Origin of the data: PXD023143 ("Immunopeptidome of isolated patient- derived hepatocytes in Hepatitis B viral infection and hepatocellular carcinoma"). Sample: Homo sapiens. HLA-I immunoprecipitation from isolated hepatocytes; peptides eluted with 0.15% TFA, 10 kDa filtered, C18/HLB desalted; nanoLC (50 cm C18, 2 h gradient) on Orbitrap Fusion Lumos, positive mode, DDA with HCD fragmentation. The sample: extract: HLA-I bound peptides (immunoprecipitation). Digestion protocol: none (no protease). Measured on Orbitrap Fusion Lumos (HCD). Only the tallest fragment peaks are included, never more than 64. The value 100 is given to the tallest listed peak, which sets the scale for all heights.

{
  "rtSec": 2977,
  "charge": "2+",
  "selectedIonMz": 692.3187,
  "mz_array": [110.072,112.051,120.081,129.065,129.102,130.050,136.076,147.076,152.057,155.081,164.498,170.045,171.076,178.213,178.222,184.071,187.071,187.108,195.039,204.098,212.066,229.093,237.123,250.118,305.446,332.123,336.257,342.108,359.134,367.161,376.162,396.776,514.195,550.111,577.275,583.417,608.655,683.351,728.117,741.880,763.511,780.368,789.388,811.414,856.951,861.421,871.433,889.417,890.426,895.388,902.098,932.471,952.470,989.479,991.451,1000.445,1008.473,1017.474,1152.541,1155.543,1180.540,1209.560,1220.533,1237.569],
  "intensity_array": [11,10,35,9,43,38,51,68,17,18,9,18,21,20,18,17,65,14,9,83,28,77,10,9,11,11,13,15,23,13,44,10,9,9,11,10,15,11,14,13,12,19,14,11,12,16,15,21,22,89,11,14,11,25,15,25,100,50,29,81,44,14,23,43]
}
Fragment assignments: y1 at 147.076, y2 at 204.098, y3 at 367.161, y6 at 780.368, y7 at 895.388, y8 at 1008.473, y9 at 1155.543, b2 at 229.093, b3 at 376.162, b7 at 889.417, b8 at 1017.474, b9 at 1180.540, b10 at 1237.569, y1-H2O at 129.065, y1-NH3 at 130.050, y2-NH3 at 187.071, y8-NH3 at 991.451, b2-NH3 at 212.066, b3-NH3 at 359.134, b8-NH3 at 1000.445, b10-NH3 at 1220.533, a7 at 861.421, a8 at 989.479, a9 at 1152.541, a10 at 1209.560, int(REQY) at 577.275, imm F at 120.081, imm Y at 136.076, b7 iso1 at 890.426
Assignment: NNFLDREQYGQ, probability 0.99
Molecular formula: C59H86N18O21 | Precursor mass error: +1.0 ppm | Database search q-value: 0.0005 | Organism: Homo sapiens | Neutral mass: 1382.623 Da | Stretches of unproven order: R6-E7